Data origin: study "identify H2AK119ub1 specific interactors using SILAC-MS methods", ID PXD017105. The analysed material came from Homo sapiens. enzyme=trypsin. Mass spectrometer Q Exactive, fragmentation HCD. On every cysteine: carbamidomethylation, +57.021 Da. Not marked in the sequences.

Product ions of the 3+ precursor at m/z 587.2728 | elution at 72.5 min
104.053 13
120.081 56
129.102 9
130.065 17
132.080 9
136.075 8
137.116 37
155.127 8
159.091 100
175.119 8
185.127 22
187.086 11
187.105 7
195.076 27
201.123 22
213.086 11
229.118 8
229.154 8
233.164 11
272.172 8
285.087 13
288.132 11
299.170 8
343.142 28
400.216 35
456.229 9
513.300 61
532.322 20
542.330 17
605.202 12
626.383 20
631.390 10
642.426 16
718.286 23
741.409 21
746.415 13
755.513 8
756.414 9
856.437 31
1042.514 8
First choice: MDPM[Oxidation]NIWDDIITNR[Label:13C(6)15N(4)] (prob. 50%); or M[Oxidation]DPMNIWDDIITNR[Label:13C(6)15N(4)] (prob. 45%)
The fragments leave the site open.
Taxon: Homo sapiens
Observed mass: 1758.797 Da
Annotation, assuming the first: {"104.05": "imm M", "159.09": "imm W", "185.13": "y1", "201.12": "internal-DI-CO", "213.09": "internal-DP", "229.12": "internal-DI", "299.17": "y2", "400.22": "y3", "513.30": "y4", "605.20": "b5", "626.38": "y5", "718.29": "b6", "741.41": "y6", "856.44": "y7", "1042.51": "y8"}